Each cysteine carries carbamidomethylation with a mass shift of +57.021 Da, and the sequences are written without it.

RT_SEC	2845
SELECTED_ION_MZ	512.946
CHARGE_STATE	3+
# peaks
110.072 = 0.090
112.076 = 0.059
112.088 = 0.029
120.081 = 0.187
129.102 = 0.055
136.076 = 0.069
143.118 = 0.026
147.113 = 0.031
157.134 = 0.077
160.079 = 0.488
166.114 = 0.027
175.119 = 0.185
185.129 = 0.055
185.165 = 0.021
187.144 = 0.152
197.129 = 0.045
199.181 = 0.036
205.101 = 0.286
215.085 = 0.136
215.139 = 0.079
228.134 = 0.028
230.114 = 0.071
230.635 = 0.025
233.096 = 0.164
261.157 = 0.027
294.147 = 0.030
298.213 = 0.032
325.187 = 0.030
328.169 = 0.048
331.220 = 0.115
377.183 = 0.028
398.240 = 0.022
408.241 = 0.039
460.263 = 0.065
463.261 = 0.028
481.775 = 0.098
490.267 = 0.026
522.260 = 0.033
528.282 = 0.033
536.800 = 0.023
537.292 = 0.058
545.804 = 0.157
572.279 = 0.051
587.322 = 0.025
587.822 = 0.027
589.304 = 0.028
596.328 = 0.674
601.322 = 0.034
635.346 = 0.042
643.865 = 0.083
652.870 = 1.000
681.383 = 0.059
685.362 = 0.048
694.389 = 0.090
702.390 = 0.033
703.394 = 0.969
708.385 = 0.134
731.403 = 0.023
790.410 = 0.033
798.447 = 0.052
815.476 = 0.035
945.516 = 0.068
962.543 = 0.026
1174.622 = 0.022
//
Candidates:
1) MTLTQFLIEERR	secure
Mods: none
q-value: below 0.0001
Measured neutral mass: 1535.816 Da
Residues the ladder does not order: none
Marked peaks: [(112.088, "immonium R-17"), (120.081, "immonium F"), (166.114, "y2(2+)"), (175.119, "y1"), (187.144, "int. TL-28"), (197.129, "int. TL-18"), (205.101, "a2"), (215.085, "b2-18"), (215.139, "int. TL"), (230.114, "int. TQ"), (230.635, "y3(2+)"), (233.096, "b2"), (328.169, "b3-18"), (331.220, "y2"), (377.183, "int. TQF"), (408.241, "y6(2+)"), (460.263, "y3"), (481.775, "y7(2+)"), (490.267, "int. LTQF"), (528.282, "int. IEER"), (536.800, "y8-18(2+)"), (537.292, "y8-17(2+)"), (545.804, "y8(2+)"), (572.279, "y4-17"), (587.322, "y9-18(2+)"), (587.822, "y9-18(2+) M+1"), (589.304, "y4"), (596.328, "y9(2+)"), (643.865, "y10-18(2+)"), (652.870, "y10(2+)"), (685.362, "y5-17"), (694.389, "y11-18(2+)"), (702.390, "y5"), (703.394, "y11(2+)"), (798.447, "y6-17"), (815.476, "y6"), (945.516, "y7-17"), (962.543, "y7"), (1174.622, "y9-17")]

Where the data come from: Source species: Cupriavidus necator H16. Recorded for this sample: strain: H16 (DSM 428); genome: GCA_000009285.2; material: whole cells; setting: chemostat steady state; medium: minimal medium, ammonium limitation (fructose carbon source); dilution rate: 0.20 per hour. The proteins had been digested by trypsin. Fragment spectra were generated by HCD and measured on Q Exactive HF.